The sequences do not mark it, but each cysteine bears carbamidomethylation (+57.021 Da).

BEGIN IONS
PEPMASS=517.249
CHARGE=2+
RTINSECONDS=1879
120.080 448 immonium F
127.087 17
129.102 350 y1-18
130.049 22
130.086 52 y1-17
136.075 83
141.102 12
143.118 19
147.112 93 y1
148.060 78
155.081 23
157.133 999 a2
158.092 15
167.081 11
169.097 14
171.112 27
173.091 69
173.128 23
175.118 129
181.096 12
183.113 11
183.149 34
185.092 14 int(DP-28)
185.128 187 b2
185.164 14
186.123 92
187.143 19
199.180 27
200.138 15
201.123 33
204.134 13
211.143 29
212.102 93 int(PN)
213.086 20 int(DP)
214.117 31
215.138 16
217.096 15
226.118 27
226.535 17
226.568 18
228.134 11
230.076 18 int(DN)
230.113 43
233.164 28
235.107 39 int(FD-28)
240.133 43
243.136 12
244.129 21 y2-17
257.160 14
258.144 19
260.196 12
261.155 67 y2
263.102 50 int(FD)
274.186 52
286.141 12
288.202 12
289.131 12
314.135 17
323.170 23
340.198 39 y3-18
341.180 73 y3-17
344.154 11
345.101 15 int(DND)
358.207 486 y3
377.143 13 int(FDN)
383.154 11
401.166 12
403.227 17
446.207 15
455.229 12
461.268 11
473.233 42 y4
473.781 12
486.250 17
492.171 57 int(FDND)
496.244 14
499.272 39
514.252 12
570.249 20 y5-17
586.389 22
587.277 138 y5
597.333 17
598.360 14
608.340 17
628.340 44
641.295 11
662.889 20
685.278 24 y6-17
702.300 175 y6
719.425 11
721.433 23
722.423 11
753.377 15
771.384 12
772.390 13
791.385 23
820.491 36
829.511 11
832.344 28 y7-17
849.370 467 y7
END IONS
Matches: {"AIFDNDPNK": 0.99}
Intensity explained: 70%; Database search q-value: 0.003; Protein: Redox-sensing transcriptional repressor Rex (rex, H9UBT4); Residues: 119-127; Protein's organism: Fervidobacterium pennivorans; Measured neutral mass: 1032.483 Da; Termini: one end was not made by the enzyme; Order not fixed by the main ion series: A1-I2

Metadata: Sample organism: Fervidobacterium pennivorans DSM 9078. Sample conditions: strain: DSM 9078; genome: CP003260. The sample was digested using trypsin. MS instrument: Orbitrap Exploris 480.